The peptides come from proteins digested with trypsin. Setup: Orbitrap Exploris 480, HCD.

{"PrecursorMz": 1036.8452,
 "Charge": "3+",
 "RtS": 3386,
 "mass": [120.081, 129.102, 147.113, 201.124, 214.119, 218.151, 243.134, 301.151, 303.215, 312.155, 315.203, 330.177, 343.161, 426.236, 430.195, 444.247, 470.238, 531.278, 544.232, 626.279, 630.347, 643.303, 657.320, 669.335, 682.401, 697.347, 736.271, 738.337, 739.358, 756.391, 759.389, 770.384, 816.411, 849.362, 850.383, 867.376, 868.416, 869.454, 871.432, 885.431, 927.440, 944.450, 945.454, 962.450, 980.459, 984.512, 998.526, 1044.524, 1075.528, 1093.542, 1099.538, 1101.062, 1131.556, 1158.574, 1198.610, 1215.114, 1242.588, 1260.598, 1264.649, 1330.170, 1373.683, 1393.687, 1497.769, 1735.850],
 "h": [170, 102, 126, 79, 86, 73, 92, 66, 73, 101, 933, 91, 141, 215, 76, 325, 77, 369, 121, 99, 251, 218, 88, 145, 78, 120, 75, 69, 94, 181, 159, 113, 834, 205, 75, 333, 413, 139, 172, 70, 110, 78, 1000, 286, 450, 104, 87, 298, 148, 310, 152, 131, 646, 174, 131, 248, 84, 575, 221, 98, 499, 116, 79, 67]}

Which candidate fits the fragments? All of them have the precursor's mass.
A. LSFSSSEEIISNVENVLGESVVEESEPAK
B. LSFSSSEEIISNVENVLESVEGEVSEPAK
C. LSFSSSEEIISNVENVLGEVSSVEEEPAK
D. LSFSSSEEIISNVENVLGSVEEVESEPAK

It is B, LSFSSSEEIISNVENVLESVEGEVSEPAK. Compare the matched b and y ions: 14 for A, 20 for B, 13 for C and 15 for D.

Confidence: near certain
Peak assignments:
* 120.081 = imm F
* 129.102 = y1-H2O
* 147.113 = y1
* 201.124 = b2
* 214.119 = internal-NV
* 218.151 = y2
* 243.134 = internal-EI
* 301.151 = internal-SNV
* 315.203 = y3
* 343.161 = internal-NVE
* 426.236 = y4-H2O
* 430.195 = internal-SNVE
* 444.247 = y4
* 531.278 = y5
* 630.347 = y6
* 738.337 = b7
* 759.389 = y7
* 816.411 = y8
* 849.362 = b8-H2O
* 867.376 = b8
* 927.440 = y9-H2O
* 945.454 = y9
* 962.450 = b9-H2O
* 980.459 = b9
* 1044.524 = y10
* 1075.528 = b10-H2O
* 1093.542 = b10
* 1131.556 = y11
* 1242.588 = y12-H2O
* 1260.598 = y12
* 1373.683 = y13
* 1393.687 = b13
* 1735.850 = b16